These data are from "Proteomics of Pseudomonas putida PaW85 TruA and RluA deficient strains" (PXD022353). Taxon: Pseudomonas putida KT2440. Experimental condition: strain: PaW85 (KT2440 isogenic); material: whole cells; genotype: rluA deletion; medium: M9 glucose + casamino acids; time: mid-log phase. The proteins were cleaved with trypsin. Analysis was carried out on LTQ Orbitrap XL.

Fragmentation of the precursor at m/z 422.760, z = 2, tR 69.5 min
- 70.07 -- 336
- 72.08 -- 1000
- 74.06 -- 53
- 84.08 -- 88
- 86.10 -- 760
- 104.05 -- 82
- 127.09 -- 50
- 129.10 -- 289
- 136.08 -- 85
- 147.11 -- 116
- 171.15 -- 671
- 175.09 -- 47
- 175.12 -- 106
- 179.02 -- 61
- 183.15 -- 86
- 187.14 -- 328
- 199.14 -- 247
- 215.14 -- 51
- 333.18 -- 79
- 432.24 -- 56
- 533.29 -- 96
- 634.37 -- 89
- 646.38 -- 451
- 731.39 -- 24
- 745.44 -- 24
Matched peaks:
72.08 immonium V
74.06 immonium T
84.08 immonium K-NH3
86.10 immonium L/I
129.10 y(1)-H2O+
147.11 y(1)+
171.15 a(2)+
187.14 internal LT-CO
199.14 b(2)+
215.14 internal LT
333.18 y(3)+
432.24 y(4)+
533.29 y(5)+
646.38 y(6)+
745.44 y(7)+
Peptide: VVLTVGEK
Probability: 99%
Alternative assignments: none
Mods: none; Calculated mass: 843.5066 Da; Matched intensity: 82%; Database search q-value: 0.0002; Order not fixed by the main ion series: G6-E7